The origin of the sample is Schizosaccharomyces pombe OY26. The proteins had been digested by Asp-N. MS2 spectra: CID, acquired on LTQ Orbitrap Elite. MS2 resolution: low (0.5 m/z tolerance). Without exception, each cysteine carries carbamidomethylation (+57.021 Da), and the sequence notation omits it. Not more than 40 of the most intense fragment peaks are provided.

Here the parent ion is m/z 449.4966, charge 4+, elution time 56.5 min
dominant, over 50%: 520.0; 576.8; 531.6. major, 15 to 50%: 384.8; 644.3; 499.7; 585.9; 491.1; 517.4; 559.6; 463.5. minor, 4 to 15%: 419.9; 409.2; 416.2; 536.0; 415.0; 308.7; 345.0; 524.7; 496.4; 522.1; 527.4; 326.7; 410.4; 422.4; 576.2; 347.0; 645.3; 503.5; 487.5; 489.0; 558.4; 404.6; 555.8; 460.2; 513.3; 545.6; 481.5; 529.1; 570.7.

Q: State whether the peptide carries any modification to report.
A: Yes, namely acetylation on the N-terminus.

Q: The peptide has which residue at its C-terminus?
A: T (threonine).

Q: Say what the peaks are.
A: 463.5 [y8^2] | 520.0 [y9^2 +L] | 576.8 [y10^2 +L] | 384.8 [y10^3] | 644.3 [b5] | 513.3 [b4-H2O] | 645.3 [b5 iso1]

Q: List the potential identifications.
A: [Acetyl]-DRCGLLLERHAKIAT [99%]

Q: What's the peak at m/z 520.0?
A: The signal at m/z 520.0 is annotated y9^2: the last 9 residues (LERHAKIAT), charge 2+.